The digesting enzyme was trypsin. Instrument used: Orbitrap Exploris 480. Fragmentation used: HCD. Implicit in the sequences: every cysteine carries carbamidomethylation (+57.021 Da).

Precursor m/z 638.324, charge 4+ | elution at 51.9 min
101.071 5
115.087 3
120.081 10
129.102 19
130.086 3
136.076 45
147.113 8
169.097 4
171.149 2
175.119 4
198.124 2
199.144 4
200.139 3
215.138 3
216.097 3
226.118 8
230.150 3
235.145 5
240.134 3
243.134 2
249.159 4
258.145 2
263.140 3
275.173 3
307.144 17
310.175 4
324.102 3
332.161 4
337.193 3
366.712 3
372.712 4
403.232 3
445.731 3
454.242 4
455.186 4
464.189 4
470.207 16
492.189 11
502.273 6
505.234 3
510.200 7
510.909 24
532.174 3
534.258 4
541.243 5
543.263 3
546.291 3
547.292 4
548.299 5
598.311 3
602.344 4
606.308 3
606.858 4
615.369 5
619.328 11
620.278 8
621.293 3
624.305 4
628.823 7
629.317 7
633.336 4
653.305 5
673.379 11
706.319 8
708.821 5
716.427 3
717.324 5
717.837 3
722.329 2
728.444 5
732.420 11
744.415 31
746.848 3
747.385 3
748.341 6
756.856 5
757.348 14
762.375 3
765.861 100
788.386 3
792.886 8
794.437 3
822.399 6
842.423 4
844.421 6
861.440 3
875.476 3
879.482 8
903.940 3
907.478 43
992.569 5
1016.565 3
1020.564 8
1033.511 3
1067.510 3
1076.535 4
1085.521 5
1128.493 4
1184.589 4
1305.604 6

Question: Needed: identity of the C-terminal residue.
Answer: Lysine (K)

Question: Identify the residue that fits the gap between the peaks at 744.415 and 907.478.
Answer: The gap amounts to 163.063; the matching residue is tyrosine (Y) at residue mass 163.063.

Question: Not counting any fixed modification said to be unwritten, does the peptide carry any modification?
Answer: No, none to report.

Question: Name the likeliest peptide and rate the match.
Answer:
- FRLANAAYIPQNDNTNKTDQQK 99%

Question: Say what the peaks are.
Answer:
101.071: Q immonium
120.081: F immonium
129.102: y1-H2O
130.086: y1-NH3
136.076: Y immonium
147.113: y1
198.124: internal PQ-CO
216.097: internal NT
226.118: internal PQ
230.150: internal KT
258.145: y2-NH3
275.173: y2
337.193: b6++
372.712: b7++
403.232: y3
445.731: b8-NH3++
454.242: b8++
455.186: internal PQND
502.273: b9-NH3++
510.909: y13+++
534.258: y19++++
602.344: b5
653.305: y11++
673.379: b6
708.821: y12-NH3++
744.415: b7
756.856: y13-H2O++
757.348: y13-NH3++
765.861: y13++
822.399: y14++
844.421: y7-NH3
861.440: y7
879.482: a8
903.940: y15++
907.478: b8
992.569: a9
1020.564: b9
1067.510: y19++
1076.535: y9
1305.604: y11